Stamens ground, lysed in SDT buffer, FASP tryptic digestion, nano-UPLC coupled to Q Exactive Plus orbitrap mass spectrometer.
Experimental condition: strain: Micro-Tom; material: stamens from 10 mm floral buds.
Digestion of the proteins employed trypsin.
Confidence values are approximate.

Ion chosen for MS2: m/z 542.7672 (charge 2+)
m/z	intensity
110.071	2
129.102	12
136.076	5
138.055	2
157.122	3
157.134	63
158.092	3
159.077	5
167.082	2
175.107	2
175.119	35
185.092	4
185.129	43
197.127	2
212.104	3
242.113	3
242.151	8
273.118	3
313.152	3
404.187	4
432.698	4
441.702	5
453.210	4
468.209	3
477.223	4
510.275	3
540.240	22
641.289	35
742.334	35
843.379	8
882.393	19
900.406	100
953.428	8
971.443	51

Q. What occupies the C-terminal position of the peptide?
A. Arginine, written R.

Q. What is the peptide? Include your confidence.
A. LAGTTTSYDR (0.99)

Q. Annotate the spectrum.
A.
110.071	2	none
129.102	12	none
136.076	5	immonium Y
138.055	2	none
157.122	3	none
157.134	63	a2
158.092	3	y1-NH3
159.077	5	int. GT
167.082	2	none
175.107	2	none
175.119	35	y1
185.092	4	none
185.129	43	b2
197.127	2	none
212.104	3	none
242.113	3	none
242.151	8	b3
273.118	3	y2-NH3
313.152	3	none
404.187	4	none
432.698	4	none
441.702	5	y8-H2O(2+)
453.210	4	y3
468.209	3	none
477.223	4	y9-H2O(2+)
510.275	3	none
540.240	22	y4
641.289	35	y5
742.334	35	y6
843.379	8	y7
882.393	19	y8-H2O
900.406	100	y8
953.428	8	y9-H2O
971.443	51	y9